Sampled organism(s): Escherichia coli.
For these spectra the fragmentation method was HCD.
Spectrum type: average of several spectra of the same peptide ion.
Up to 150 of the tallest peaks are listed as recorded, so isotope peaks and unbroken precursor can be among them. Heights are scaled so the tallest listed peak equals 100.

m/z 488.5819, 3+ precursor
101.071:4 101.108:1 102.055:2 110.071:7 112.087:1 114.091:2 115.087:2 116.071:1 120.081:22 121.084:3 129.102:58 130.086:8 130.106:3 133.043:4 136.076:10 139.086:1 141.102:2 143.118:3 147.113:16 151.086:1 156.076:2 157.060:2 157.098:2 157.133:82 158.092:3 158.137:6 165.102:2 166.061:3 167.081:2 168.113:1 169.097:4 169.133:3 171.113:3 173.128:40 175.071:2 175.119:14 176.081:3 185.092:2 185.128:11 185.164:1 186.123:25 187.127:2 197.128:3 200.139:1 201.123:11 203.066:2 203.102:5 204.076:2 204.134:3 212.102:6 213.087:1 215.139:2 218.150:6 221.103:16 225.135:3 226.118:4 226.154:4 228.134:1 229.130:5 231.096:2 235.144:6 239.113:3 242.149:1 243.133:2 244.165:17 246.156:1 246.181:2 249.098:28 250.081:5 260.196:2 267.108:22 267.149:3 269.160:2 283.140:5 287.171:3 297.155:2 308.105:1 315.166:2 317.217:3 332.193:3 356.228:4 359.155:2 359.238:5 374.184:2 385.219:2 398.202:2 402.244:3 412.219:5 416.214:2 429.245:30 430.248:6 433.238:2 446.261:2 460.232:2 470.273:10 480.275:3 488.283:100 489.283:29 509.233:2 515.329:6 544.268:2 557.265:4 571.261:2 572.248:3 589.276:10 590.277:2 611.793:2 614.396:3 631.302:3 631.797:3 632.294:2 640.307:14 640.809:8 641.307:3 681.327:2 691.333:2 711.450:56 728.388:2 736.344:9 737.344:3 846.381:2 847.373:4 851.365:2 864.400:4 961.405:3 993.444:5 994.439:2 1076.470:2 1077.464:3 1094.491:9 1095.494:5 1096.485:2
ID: AIGKTEQFC(cam)PNAK
P(correct): 0.99
Other contenders: none found
Modifications: carbamidomethylation on C9 | Monoisotopic mass: 1462.7238 Da | Share of listed intensity explained: 42% | Bonds covered: 11 of 12 | Protein's organism: Escherichia coli
Labelled peaks:
y1	147.113
y2	218.150
y3	332.193
y4	429.245
y5	589.276
y6	736.344
y7	864.400
y8	993.444
y9	1094.491
y10^2	611.793
y11^2	640.307
b2	185.128
b3	242.149
b7	728.388
y1-H2O	129.102
y1-NH3	130.086
y2-H2O	200.139
y2-NH3	201.123
y3-NH3	315.166
y4-NH3	412.219
y5-NH3	572.248
y7-NH3	847.373
y9-NH3	1077.464
y11-H2O^2	631.302
y11-NH3^2	631.797
a2	157.133
int. GKT-H2O	269.160
int. PNA	283.140
int. GKT	287.171
int. TEQ	359.155
int. GKTE	416.214
imm Q	101.071
imm K	101.108
imm E	102.055
imm F	120.081
imm C(cam)	133.043
imm F 13C	121.084
y1-H2O 13C	130.106
a2 13C	158.137
y4 13C	430.248
y5 13C	590.277
y11-NH3^2 13C	632.294
y11^2 13C	640.809
y11^2 13C2	641.307
y6 13C	737.344
y8 13C	994.439
y9 13C	1095.494
y9 13C2	1096.485